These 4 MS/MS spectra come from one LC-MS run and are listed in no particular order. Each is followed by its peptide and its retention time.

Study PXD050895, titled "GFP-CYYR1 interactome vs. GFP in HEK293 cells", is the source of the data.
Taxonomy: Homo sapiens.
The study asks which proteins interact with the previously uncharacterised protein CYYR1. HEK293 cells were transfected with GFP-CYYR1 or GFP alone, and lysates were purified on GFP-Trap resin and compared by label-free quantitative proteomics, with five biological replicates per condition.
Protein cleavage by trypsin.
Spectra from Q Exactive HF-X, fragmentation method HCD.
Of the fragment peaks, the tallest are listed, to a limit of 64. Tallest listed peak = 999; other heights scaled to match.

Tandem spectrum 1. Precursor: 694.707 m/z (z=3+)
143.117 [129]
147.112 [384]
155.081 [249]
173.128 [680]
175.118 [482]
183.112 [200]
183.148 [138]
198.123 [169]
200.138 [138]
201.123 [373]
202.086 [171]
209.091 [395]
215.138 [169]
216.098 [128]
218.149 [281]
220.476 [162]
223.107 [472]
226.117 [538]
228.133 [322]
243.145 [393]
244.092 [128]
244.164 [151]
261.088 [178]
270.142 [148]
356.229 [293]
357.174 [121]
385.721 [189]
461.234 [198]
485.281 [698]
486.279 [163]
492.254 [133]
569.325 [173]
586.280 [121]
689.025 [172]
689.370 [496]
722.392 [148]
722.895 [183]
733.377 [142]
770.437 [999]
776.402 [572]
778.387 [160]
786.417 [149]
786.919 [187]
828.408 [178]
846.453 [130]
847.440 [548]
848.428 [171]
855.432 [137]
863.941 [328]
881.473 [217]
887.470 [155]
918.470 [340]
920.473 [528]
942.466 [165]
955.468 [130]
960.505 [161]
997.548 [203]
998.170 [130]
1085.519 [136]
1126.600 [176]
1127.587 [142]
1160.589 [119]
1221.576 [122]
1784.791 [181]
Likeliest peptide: NKIDDELKEVQPLVNEAK [secure]
Peak identities: {"y1 +K": 147.112, "y2 +A": 218.149, "y4 +NE": 461.234, "y7 +PLV": 770.437, "y7^2": 385.721, "y10 +EVQ": 1126.600, "y15^2": 863.941, "y16^2 +I": 920.473, "b2 +NK": 243.145, "b3 +I": 356.229, "b5 +DD": 586.280, "b7 +EL": 828.408, "y2-18": 200.138, "y2-17": 201.123, "y8-17": 881.473, "y15-17^2": 855.432, "b2-17": 226.117, "parent-17^3": 689.025, "int. EVQ": 357.174}
Recorded at 60.1 min

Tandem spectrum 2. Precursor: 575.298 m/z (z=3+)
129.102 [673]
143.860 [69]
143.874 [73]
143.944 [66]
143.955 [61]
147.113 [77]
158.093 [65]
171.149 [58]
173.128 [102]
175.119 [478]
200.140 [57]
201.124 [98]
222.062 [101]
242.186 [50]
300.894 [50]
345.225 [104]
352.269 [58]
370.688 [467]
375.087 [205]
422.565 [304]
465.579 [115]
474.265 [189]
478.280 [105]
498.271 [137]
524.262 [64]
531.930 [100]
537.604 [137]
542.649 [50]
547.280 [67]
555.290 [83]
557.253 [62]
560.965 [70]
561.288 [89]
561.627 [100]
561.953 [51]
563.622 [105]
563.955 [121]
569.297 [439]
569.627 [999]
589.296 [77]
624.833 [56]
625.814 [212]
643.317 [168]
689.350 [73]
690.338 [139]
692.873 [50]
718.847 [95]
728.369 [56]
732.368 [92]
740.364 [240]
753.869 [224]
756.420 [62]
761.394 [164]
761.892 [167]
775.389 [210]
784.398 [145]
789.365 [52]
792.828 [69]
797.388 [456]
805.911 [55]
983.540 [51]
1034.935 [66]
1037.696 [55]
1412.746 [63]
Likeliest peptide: LSEENRHLRDEGLR [secure]
Peak identities: {"y1 +R": 175.119, "y3 +GL": 345.225, "y4 +E": 474.265, "y5 +D": 589.296, "y8^2 +HLR": 498.271, "y11^3 +ENR": 465.579, "y13^2 +SE": 805.911, "y13^3": 537.604, "b2 +LS": 201.124, "b10^2": 625.814, "b11^2 +E": 690.338, "b12^2 +G": 718.847, "b13^2 +L": 775.389, "y1-17": 158.093, "y6-17": 728.369, "y10-17^2": 624.833, "y11-17^2": 689.350, "y12-17^2": 753.869, "y13-17^2": 797.388, "a2": 173.128, "parent-18^3": 569.297, "parent-17^3": 569.627}
Recorded at 22.4 min

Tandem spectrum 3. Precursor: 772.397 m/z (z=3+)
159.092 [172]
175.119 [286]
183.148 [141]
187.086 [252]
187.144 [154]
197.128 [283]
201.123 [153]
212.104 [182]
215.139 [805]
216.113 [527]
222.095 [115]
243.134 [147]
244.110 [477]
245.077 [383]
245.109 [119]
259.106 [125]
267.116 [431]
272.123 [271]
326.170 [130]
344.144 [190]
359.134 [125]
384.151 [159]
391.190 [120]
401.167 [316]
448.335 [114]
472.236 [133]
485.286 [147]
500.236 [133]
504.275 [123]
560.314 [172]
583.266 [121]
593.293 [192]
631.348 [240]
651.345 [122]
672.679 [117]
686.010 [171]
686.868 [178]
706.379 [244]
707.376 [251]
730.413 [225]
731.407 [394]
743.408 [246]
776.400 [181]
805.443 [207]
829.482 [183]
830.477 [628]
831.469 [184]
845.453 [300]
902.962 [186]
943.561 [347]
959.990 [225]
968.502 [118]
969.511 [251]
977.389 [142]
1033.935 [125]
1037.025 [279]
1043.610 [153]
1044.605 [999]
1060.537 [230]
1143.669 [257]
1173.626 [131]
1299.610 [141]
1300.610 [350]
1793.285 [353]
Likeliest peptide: EIGPNDGFLAQLCQLNDRLAK [secure]
Peak identities: {"y7": 829.482, "y9 +CQ": 1060.537, "y10 +L": 1173.626, "y11^2 +Q": 651.345, "y12^2 +A": 686.868, "y13^2 +L": 743.408, "y15^2 +GF": 845.453, "y16^2 +D": 902.962, "y17^2 +N": 959.990, "y18^3 +P": 672.679, "y19^2 +G": 1037.025, "b2 +EI": 243.134, "y2-17": 201.123, "a2": 215.139, "int. GPND": 384.151}
Probably co-isolated: GWDDTYVLSDMLK [z=2] - b3 359.134, y5 593.293, y6 706.379, y7 805.443, y8 968.502, y11 1299.610
Recorded at 87.9 min

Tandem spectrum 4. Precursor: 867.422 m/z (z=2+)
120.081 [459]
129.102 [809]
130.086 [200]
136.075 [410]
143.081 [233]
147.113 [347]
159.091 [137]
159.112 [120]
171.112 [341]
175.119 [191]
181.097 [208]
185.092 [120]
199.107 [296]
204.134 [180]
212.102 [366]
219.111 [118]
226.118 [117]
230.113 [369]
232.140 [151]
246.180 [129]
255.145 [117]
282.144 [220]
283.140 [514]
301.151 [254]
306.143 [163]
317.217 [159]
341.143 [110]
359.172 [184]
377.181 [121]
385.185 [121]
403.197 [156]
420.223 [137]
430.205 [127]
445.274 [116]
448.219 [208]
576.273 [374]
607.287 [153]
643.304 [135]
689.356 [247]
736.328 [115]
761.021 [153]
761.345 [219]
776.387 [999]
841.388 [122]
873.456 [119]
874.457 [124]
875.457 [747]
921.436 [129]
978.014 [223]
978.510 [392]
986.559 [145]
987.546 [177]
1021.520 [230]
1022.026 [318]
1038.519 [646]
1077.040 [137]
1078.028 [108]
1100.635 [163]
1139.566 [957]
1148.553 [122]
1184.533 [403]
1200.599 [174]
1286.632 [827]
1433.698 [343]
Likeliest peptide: AASAFFTYVSLSQEGR [probable]
Peak identities: {"y1 +R": 175.119, "y2 +G": 232.140, "y5 +SQE": 576.273, "y6 +L": 689.356, "y7 +S": 776.387, "y8 +V": 875.457, "y9 +Y": 1038.519, "y10 +T": 1139.566, "y11 +F": 1286.632, "y12 +F": 1433.698, "b2 +AA": 143.081, "b3 +S": 230.113, "b4 +A": 301.151, "b5 +F": 448.219, "b3-18": 212.102, "b4-18": 283.140, "b5-18": 430.205, "b8-18": 841.388, "a5": 420.223, "int. AF": 219.111, "int. SAF": 306.143, "int. ASAF": 377.181, "imm(F)": 120.081, "imm(Y)": 136.075}
Recorded at 75.7 min